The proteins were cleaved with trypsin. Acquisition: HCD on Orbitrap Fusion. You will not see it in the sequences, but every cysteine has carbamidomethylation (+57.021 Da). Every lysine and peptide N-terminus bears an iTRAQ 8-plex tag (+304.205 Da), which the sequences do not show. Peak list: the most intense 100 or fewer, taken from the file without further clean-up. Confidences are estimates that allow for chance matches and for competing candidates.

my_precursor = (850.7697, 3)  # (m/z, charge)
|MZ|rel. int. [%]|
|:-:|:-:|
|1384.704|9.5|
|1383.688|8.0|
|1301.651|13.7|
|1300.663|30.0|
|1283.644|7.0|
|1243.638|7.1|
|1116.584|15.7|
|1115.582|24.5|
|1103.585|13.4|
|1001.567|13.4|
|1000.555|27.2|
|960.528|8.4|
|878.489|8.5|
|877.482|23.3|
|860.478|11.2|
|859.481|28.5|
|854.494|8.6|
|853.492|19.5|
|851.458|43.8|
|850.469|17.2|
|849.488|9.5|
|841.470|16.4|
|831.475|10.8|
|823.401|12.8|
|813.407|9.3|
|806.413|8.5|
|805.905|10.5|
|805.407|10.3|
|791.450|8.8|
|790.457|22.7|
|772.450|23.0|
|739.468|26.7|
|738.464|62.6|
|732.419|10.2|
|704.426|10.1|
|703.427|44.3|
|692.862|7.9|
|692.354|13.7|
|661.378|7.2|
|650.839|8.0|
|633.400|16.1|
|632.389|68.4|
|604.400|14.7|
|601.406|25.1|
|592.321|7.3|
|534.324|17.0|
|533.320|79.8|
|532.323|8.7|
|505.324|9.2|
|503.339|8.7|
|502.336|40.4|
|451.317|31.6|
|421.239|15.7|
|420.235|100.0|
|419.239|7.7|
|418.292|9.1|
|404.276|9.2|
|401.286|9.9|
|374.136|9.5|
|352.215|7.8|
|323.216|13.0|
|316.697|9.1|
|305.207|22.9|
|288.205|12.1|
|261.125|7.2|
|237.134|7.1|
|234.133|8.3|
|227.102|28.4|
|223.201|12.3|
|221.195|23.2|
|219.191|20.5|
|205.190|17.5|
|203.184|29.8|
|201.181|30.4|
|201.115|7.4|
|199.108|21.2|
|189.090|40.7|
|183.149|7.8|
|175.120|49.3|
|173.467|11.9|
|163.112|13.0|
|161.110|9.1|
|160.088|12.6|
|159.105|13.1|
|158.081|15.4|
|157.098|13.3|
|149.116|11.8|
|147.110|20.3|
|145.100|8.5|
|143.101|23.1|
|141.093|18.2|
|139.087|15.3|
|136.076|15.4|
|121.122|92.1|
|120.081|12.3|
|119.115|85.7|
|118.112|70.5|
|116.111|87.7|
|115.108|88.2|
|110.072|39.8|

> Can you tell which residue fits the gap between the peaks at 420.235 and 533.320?
A difference of 113.085 is observed; it matches leucine or isoleucine (L/I), residue mass 113.084.

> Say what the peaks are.
175.120 y1 | 288.205 y2 | 401.286 y3 | 502.336 y4 | 601.406 y5 | 738.464 y6 | 853.492 y7 | 1000.555 y8 | 1115.582 y9 | 1243.638 y10 | 1300.663 y11 | 650.839 y11(2+) | 420.235 b1 | 533.320 b2 | 632.389 b3 | 703.427 b4 | 790.457 b5 | 877.482 b6 | 1103.585 b8 | 1283.644 y11-NH3 | 772.450 b5-H2O | 859.481 b6-H2O | 505.324 a2 | 604.400 a3 | 199.108 int PE-CO | 227.102 int PE | 237.134 int HV | 374.136 int PEM(+15.99) | 110.072 Imm-H | 115.108 tag reporter | 116.111 tag reporter | 118.112 tag reporter | 119.115 tag reporter | 121.122 tag reporter | 421.239 b1 13C | 503.339 y4 13C | 534.324 b2 13C | 704.426 b4 13C | 739.468 y6 13C | 854.494 y7 13C | 860.478 b6-H2O 13C | 878.489 b6 13C | 1001.567 y8 13C | 1116.584 y9 13C

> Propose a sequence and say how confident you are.
- DLVASSPEM(+15.99)GQDFDHVTLLR, 0.90